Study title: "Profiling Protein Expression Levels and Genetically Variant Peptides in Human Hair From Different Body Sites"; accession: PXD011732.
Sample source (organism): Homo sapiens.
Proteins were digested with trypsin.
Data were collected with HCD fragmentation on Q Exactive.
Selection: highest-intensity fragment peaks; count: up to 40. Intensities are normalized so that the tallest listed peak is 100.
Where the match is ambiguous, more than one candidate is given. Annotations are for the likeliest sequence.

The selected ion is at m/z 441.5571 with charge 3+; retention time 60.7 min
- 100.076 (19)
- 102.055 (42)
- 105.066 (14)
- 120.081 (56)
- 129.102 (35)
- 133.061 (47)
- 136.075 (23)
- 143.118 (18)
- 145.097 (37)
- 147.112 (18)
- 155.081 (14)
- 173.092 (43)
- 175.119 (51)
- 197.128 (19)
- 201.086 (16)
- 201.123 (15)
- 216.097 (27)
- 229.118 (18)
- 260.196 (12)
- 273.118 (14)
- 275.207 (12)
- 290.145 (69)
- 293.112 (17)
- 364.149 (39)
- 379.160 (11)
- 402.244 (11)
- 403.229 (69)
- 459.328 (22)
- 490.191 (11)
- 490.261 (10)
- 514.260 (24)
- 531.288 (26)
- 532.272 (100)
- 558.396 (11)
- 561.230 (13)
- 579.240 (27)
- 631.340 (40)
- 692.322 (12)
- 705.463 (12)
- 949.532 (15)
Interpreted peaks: 175.12 y1 +R | 290.15 y2 +N[Deamidated] | 403.23 y3 +I | 532.27 y4 +E | 631.34 y5 +V | 216.10 b2 +SQ | 379.16 b3 +Y | 579.24 b5 +EA | 692.32 b6 +L | 273.12 y2-NH3 | 514.26 y4-H2O | 490.19 b4-H2O | 561.23 b5-H2O | 173.09 int. EA-CO | 201.09 int. EA | 201.12 int. VE-CO | 229.12 int. VE | 293.11 int. YE | 364.15 int. YEA | 102.06 Imm-E | 136.08 Imm-Y
Peptide: SQYEALVEIN[Deamidated]R [0.99]
Formula: C57H91N15O21; Monoisotopic mass: 1321.6514 Da; Precursor error: -1.5 ppm; Cleavages seen: 8 of 10; Source protein: Keratin, type I cuticular Ha4 (KRT34, O76011); Protein's organism: Homo sapiens; Order not shown by the fragments: S1-Q2, E4-A5